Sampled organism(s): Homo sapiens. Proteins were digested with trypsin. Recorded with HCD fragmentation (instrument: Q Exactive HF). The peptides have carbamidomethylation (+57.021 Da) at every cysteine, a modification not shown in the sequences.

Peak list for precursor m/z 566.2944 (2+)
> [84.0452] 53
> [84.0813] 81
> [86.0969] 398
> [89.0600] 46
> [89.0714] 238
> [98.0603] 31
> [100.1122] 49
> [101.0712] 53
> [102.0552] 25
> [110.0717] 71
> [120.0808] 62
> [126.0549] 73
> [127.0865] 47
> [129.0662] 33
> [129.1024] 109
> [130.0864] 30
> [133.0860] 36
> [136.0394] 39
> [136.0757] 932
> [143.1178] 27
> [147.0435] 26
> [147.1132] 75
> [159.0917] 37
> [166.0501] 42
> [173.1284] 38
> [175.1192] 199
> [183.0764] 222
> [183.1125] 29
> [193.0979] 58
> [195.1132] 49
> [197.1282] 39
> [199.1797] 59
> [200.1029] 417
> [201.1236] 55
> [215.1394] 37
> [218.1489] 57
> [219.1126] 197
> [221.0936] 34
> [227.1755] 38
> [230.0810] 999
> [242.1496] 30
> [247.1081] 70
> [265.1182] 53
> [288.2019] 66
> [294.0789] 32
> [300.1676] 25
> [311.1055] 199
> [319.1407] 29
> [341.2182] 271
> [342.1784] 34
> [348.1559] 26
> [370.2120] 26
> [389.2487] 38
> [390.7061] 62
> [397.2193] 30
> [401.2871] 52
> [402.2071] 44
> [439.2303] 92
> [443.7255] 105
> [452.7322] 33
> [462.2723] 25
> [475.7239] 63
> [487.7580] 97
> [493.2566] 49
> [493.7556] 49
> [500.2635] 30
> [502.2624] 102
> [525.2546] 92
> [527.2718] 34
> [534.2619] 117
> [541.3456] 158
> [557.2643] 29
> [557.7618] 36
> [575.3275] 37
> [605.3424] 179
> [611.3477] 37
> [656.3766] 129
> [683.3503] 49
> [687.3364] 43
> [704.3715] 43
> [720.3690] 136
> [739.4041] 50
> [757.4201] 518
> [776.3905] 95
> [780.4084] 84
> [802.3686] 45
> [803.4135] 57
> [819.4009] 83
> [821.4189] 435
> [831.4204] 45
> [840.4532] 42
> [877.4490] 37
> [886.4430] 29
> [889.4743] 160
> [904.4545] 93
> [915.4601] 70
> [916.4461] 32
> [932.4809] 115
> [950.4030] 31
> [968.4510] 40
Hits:
  AQLDEWK[Carbamyl]AK, 90%
PTMs: carbamylation on K7 | Chemical formula: C50H78N14O16 | Monoisotopic mass: 1130.5720 Da | Precursor error: +2.0 ppm | Intensity explained: 21% | Cleavages seen: 7 of 8 | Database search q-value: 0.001 | Observed mass: 1130.574 Da | Order not fixed by the main ion series: A1-Q2
Assignments: 84.0452: immonium E-H2O | 84.0813: immonium K-NH3 | 86.0969: immonium L/I | 101.0712: immonium Q | 102.0552: immonium E | 129.1024: y1-H2O | 130.0864: y1-NH3 | 147.1132: y1 | 159.0917: immonium W | 183.0764: b2-NH3 | 200.1029: b2 | 201.1236: y2-NH3 | 218.1489: y2 | 389.2487: y3 | 557.2643: b5 | 575.3275: y4 | 687.3364: y5-NH3 | 704.3715: y5 | 802.3686: y6-NH3 | 819.4009: y6 | 915.4601: y7-NH3 | 932.4809: y7 | 968.4510: b8-NH3